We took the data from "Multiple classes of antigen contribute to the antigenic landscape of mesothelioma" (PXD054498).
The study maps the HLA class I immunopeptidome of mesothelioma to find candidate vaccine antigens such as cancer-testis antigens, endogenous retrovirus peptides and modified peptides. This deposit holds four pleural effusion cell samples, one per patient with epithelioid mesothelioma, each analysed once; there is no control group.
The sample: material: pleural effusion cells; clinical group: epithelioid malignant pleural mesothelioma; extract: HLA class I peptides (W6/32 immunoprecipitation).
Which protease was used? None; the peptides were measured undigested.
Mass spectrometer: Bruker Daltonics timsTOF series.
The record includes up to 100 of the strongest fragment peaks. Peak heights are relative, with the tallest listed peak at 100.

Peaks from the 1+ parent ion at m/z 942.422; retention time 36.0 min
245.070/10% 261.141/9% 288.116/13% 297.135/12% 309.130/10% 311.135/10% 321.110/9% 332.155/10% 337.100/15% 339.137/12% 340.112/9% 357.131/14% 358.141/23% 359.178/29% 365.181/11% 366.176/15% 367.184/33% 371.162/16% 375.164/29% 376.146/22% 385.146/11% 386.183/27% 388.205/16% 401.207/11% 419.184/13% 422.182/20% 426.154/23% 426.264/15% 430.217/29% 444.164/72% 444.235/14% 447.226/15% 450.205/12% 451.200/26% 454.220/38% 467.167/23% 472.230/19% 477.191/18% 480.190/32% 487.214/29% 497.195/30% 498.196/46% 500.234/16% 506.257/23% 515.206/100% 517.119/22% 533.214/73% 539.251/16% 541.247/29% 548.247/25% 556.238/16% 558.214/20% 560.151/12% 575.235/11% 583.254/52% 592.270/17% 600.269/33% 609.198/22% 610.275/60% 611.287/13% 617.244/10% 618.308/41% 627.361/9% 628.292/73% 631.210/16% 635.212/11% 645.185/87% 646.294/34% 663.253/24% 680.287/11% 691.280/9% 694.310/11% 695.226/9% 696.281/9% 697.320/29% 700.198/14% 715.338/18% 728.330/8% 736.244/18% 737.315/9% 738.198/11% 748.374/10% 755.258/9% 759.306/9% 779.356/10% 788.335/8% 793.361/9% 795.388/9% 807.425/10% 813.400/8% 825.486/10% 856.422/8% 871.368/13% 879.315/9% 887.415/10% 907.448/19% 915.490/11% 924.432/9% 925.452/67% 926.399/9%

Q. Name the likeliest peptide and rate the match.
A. SEASSALFM
Chance of being right: 99%
Next best: n/a

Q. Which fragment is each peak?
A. 288.116 = b3, 357.131 = b4-H2O, 444.164 = b5-H2O, 515.206 = b6-H2O, 533.214 = b6, 618.308 = a7, 628.292 = b7-H2O, 646.294 = b7, 793.361 = b8